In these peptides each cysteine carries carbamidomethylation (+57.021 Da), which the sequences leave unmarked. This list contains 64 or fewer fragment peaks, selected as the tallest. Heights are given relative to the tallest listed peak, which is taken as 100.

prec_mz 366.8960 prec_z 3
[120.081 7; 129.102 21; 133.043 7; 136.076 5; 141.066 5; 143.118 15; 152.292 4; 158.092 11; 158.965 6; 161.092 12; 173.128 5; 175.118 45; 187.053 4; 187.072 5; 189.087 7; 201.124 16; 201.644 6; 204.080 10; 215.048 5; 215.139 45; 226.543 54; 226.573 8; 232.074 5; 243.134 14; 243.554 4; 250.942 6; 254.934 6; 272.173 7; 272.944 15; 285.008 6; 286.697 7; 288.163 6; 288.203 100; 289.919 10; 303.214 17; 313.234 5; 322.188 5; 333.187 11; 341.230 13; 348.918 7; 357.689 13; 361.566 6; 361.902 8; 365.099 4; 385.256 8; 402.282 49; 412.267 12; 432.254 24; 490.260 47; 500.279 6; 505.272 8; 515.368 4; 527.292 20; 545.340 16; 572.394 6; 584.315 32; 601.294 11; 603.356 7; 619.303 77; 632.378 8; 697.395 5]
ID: RAIADGLVKR, probability 0.50; else RAIADGIVKR, probability 0.50
Measured neutral mass: 1097.666 Da
Marked peaks, assuming the first: y1 at 175.12 | y2 at 303.21 | y3 at 402.28 | y3^2 at 201.64 | y4 at 515.37 | y5 at 572.39 | y5^2 at 286.70 | b3 at 341.23 | b4 at 412.27 | b5 at 527.29 | b6 at 584.32 | b7 at 697.40 | y1-NH3 at 158.09 | y3-NH3 at 385.26 | a3 at 313.23

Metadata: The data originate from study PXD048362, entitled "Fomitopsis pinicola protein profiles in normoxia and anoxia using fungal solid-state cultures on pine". The sample was sourced from Fomitopsis pinicola. Cleavage enzyme: trypsin. Data acquired on Orbitrap Exploris 480.